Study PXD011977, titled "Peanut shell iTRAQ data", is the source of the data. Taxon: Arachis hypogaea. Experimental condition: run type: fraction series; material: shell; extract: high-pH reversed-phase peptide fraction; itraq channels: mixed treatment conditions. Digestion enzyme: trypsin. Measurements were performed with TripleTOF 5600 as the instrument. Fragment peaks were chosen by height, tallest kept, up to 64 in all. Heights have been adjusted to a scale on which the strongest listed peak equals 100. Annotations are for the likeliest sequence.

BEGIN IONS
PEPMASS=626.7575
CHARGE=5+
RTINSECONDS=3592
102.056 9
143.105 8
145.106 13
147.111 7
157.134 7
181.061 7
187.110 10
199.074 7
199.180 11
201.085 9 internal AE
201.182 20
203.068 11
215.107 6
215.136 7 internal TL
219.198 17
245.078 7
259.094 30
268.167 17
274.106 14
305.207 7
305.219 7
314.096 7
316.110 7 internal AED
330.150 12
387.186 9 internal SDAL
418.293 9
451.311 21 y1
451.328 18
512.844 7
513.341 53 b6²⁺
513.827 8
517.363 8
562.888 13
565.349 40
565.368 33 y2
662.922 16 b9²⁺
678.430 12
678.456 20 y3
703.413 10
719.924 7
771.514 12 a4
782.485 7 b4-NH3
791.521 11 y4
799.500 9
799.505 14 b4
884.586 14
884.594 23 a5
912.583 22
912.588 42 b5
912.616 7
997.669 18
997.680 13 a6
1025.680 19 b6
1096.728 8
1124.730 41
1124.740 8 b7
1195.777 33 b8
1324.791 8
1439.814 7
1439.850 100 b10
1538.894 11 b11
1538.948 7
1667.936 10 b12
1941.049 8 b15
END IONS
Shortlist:
  [iTRAQ8plex]-QRPLLIVAEDVESDALATLILNK[iTRAQ8plex]	0.99
Modified residues: an iTRAQ 8-plex tag on the N-terminus and an iTRAQ 8-plex tag on K23; Elemental formula: C126[13C]14H241N35[15N]2O42; Precursor mass error: -24.2 ppm; Matched intensity: 49%; Bonds covered: 14 of 22; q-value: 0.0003; Order taken from the database: Q1-L4, S13-A15, L16-L19